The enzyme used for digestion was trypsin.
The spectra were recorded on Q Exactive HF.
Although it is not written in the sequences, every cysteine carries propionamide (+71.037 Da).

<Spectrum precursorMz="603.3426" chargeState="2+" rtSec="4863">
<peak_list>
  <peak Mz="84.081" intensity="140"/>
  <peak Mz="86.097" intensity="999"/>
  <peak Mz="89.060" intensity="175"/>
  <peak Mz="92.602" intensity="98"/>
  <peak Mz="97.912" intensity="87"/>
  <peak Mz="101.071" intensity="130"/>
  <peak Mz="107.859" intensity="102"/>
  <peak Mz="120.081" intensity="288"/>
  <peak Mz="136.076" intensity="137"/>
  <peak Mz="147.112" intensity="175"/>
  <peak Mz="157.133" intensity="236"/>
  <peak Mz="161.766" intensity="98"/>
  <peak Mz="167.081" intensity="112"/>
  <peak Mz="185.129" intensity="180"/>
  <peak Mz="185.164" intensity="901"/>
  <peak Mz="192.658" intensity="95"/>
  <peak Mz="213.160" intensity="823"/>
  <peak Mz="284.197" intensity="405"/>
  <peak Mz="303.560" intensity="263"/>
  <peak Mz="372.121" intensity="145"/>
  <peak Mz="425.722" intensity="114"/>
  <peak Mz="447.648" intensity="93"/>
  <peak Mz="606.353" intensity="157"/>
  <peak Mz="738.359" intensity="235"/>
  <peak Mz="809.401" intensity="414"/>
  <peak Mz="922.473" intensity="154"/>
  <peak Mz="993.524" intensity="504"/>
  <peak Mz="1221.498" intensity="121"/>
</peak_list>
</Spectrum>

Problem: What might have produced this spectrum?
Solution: VLALASFEVEK
Est. probability: 99%
Alternative assignments: none

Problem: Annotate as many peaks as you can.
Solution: 84.08 imm K-NH3, 86.10 imm L/I, 120.08 imm F, 147.11 y1, 157.13 int LA-CO, 185.13 int LA, 185.16 a2, 213.16 b2, 284.20 b3, 738.36 y6, 809.40 y7, 922.47 y8, 993.52 y9

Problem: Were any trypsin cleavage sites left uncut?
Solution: Zero missed sites.

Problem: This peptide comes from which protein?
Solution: Protein LZIC (LZIC, Q3SZ96), residues 174 to 184.

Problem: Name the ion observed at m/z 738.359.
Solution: m/z 738.359, ion y6, the last 6 residues (SFEVEK), charge 1+.

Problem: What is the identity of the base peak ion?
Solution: That's imm L/I at m/z 86.097, in other words the immonium ion of leucine or isoleucine.